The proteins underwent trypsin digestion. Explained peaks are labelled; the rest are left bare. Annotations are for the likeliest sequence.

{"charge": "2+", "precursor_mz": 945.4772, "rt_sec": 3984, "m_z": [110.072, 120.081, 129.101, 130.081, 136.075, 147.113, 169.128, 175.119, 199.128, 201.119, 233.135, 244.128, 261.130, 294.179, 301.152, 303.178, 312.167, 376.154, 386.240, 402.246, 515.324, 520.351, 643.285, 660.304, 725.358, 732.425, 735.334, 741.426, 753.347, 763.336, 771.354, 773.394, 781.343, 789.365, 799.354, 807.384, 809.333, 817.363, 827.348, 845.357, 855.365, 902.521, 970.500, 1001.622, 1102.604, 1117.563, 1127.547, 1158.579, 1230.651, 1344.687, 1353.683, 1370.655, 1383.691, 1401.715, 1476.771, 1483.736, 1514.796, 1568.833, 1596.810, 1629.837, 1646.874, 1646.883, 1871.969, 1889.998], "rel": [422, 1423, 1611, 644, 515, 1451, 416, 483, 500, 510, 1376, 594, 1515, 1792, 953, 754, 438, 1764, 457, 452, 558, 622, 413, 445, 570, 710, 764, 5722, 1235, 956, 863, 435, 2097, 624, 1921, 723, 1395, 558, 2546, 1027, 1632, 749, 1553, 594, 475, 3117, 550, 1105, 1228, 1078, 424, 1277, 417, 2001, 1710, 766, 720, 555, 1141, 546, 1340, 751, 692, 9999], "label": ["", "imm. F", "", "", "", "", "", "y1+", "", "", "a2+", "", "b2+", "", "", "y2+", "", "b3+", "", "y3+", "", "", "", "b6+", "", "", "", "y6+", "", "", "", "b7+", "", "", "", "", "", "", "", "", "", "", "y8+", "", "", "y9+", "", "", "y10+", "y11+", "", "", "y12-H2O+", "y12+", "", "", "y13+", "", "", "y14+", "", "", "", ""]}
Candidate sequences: {"M(ox)LDLGNLFNDPELVQR": 0.99}
Modifications: oxidation on M1; Formula: C82H132N22O27S; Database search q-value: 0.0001; Measured neutral mass: 1888.940 Da; Order not fixed by the main ion series: M1-L2, N9-D10, P11-L13